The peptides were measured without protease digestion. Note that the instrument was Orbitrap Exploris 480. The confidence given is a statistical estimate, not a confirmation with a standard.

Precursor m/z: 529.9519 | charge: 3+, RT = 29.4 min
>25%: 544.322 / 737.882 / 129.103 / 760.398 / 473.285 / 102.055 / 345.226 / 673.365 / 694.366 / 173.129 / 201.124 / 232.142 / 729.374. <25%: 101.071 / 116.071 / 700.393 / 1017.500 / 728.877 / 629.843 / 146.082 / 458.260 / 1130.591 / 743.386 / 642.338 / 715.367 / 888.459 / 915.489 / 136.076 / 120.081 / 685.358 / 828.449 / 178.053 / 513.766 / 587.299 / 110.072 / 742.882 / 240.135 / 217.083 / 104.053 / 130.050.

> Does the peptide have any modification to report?
No modification to report.

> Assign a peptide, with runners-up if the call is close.
#1 LSEKLEQSEAQLGR: 0.99

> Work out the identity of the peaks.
[(544.322, "y_5"), (737.882, "y_13++"), (760.398, "y_7"), (473.285, "y_4"), (102.055, "immonium E"), (345.226, "y_3"), (673.365, "y_6"), (694.366, "y_12++"), (173.129, "a_2"), (201.124, "b_2"), (232.142, "y_2"), (729.374, "y_13-NH3++"), (101.071, "immonium Q"), (700.393, "b_6"), (1017.500, "y_9"), (728.877, "y_13-H2O++"), (629.843, "y_11++"), (458.260, "b_4"), (1130.591, "y_10"), (888.459, "y_8"), (915.489, "b_8"), (685.358, "y_12-H2O++"), (828.449, "b_7"), (217.083, "internal-SE")]

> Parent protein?
COP9 signalosome complex subunit 5 (COPS5, Q92905), residues 269 to 282.